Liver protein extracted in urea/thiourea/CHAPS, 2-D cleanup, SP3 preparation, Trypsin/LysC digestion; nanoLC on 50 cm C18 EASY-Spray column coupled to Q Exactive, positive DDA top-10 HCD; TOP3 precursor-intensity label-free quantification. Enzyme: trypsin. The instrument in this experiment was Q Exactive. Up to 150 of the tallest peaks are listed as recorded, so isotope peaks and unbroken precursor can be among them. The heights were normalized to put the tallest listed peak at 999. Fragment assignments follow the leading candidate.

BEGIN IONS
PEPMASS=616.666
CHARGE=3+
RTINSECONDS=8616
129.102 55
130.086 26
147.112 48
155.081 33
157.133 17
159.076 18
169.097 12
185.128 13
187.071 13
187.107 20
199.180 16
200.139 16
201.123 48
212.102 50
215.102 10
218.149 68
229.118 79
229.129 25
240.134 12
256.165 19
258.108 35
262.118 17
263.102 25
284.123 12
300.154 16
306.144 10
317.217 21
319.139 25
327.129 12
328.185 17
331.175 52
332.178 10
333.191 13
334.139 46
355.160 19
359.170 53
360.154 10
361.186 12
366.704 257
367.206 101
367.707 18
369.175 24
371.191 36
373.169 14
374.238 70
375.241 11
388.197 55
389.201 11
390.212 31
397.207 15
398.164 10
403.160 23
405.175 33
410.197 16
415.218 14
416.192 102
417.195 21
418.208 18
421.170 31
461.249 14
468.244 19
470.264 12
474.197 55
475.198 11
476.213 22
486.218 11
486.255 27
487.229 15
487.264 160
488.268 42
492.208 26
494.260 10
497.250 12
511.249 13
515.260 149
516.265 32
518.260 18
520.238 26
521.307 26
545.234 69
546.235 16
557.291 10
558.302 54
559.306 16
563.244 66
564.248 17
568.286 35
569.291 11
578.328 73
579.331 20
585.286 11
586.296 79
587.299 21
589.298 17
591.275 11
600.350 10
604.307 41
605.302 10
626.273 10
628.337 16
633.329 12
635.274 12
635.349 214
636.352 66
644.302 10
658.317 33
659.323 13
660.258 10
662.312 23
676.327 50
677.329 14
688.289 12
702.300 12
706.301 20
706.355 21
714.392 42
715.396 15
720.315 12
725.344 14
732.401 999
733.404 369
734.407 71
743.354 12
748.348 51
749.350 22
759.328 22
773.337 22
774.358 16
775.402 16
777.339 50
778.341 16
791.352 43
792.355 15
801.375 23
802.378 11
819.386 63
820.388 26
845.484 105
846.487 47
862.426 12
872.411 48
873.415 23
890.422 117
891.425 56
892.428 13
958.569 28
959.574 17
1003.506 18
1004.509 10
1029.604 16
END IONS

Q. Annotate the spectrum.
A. 147.112 -> y1 +K, 218.149 -> y2 +A, 317.217 -> y3 +V, 374.238 -> y4 +G, 521.307 -> y5 +F, 578.328 -> y6 +G, 635.349 -> y7 +G, 732.401 -> y8 +P, 366.704 -> y8^2, 845.484 -> y9 +I, 958.569 -> y10 +I, 1029.604 -> y11 +A, 229.118 -> b2 +LD, 328.185 -> b3 +V, 415.218 -> b4 +S, 486.255 -> b5 +A, 633.329 -> b6 +F, 748.348 -> b7 +D, 819.386 -> b8 +A, 890.422 -> b9 +A, 1003.506 -> b10 +I, 129.102 -> y1-H2O, 130.086 -> y1-NH3, 200.139 -> y2-H2O, 397.207 -> b4-H2O, 468.244 -> b5-H2O, 801.375 -> b8-H2O, 872.411 -> b9-H2O, 201.123 -> a2, 862.426 -> a9, 155.081 -> internal-PG, 157.133 -> internal-AI-CO, 159.076 -> internal-SA, 169.097 -> internal-VS-H2O, 185.128 -> internal-AI, 187.071 -> internal-DA, 187.107 -> internal-VS, 212.102 -> internal-PGG, 215.102 -> internal-DV, 256.165 -> internal-AAI, 258.108 -> internal-DAA, 262.118 -> internal-GGF, 263.102 -> internal-FD, 306.144 -> internal-SAF, 319.139 -> internal-GGFG, 334.139 -> internal-AFD, 359.170 -> internal-PGGF, 361.186 -> internal-GFGV, 371.191 -> internal-DAAI, 373.169 -> internal-DVSA, 405.175 -> internal-AFDA, 416.192 -> internal-PGGFG, 421.170 -> internal-SAFD, 515.260 -> internal-PGGFGV, 367.206 -> y8^2 M+1, 367.707 -> y8^2 M+2, 375.241 -> y4 M+1, 417.195 -> internal-PGGFG M+1, 516.265 -> internal-PGGFGV M+1, 579.331 -> y6 M+1, 636.352 -> y7 M+1, 733.404 -> y8 M+1, 734.407 -> y8 M+2, 749.350 -> b7 M+1, 802.378 -> b8-H2O M+1, 820.388 -> b8 M+1, 846.487 -> y9 M+1, 873.415 -> b9-H2O M+1, 891.425 -> b9 M+1, 892.428 -> b9 M+2, 959.574 -> y10 M+1, 1004.509 -> b10 M+1

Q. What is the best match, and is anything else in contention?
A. LDVSAFDAAIIPGGFGVAK (very high)

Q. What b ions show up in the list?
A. b2, b3, b4, b5, b6, b7, b8, b9 and b10.